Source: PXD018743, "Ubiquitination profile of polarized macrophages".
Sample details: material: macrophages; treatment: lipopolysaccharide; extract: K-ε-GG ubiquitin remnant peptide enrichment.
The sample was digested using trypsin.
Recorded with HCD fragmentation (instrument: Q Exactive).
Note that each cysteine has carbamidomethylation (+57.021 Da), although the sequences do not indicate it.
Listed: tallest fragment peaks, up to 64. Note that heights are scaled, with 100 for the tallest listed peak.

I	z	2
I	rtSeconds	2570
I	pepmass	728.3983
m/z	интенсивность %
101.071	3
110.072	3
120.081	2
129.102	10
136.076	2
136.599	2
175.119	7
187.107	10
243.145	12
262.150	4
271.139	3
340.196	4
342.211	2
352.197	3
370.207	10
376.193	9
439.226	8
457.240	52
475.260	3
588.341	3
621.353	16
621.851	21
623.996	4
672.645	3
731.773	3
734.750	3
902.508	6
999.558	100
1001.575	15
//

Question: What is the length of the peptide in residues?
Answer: 12 amino acid residues.

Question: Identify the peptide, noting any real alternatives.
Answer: DVK[GG]PSNILVNSR - very strong

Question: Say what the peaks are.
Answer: 175.12 is y1 | 187.11 is a2 | 262.15 is y2 | 340.20 is int K[GG]P | 342.21 is y6-H2O 2+ | 376.19 is y3 | 439.23 is b3-H2O | 457.24 is b3 | 475.26 is y4 | 588.34 is y5 | 621.35 is y10 2+ | 621.85 is y10 2+ iso1 | 902.51 is y8 | 999.56 is y9